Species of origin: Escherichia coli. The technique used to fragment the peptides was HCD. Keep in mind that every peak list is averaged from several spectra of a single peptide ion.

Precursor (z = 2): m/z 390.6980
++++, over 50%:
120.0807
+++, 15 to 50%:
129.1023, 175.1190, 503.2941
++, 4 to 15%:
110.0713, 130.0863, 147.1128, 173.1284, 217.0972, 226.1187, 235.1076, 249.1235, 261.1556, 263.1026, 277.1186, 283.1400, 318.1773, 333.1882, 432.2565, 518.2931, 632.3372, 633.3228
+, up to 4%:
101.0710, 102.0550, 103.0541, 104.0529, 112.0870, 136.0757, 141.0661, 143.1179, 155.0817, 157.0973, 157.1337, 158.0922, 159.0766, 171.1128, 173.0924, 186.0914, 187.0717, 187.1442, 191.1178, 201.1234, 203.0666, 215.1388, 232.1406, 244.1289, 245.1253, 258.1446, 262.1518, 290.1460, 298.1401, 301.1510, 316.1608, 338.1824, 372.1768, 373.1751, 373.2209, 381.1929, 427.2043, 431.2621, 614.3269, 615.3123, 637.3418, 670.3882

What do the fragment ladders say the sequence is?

The precursor's neutral mass is 779.381 Da, given m/z 390.6980 and charge 2+.

The y series goes from the C-terminus, and its starting value is water plus a proton (19.018):
y1 147.1128: +128.0950 = K
y2 261.1556: +114.0428 = N
y3 318.1773: +57.0217 = G
y4 431.2621: +113.0848 = L/I
y5 518.2931: +87.0310 = S
y6 633.3228: +115.0297 = D
Interval from the last y ion to the full peptide (MH+): 147.07 = F

With a calculated mass of 779.381 Da, FDSLGNK is the matched peptide. Note that the steps do not separate L from I.

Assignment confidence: confident, 99%
What each peak is:
- immonium F, 120.0807
- y1-18, 129.1023
- y1-17, 130.0863
- int. LG-28, 143.1179
- y1, 147.1128
- int. LG, 171.1128
- int. SL-28, 173.1284
- int. SL, 201.1234
- int. DS, 203.0666
- a2, 235.1076
- y2-17, 244.1289
- int. SLG, 258.1446
- y2, 261.1556
- b2, 263.1026
- y3-17, 301.1510
- y3, 318.1773
- int. DSLG, 373.1751
- y4, 431.2621
- y5, 518.2931
- y6-18, 615.3123
- y6, 633.3228